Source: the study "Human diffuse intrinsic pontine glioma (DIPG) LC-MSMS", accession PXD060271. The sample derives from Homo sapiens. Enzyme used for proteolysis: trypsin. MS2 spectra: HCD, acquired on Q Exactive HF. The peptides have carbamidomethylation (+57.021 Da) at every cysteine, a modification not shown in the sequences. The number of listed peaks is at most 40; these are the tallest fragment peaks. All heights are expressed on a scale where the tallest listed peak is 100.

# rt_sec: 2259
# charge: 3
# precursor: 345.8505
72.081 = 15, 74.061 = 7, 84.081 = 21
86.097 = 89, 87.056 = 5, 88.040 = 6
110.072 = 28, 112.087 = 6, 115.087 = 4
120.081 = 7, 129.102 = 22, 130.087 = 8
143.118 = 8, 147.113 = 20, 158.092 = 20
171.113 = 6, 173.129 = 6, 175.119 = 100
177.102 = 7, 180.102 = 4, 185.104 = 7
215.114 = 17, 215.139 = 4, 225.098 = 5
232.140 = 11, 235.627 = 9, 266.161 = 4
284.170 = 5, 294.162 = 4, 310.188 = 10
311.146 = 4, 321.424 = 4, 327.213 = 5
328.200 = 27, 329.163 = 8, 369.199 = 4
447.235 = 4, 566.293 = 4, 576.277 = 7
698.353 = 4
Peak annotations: 175.119 y1 +R, 232.140 y2 +G, 369.199 y3 +H, 185.104 y3^2+, 235.627 y4^2+ +T, 698.353 y6 +LD, 225.098 b2 +HS, 566.293 b5 +ILD, 158.092 y1-NH3, 215.114 y2-NH3, 310.188 a3, 74.061 Imm-T, 86.097 Imm-L/I, 88.040 Imm-D, 110.072 Imm-H, 112.087 Imm-R-NH3
Best candidate: HSILDTHGR (confident)
Explained intensity: 61%
Bond coverage: 6 of 8
Source protein: Arpin (ARPIN, Q7Z6K5)
Location: 47-55
Precursor neutral mass: 1034.530 Da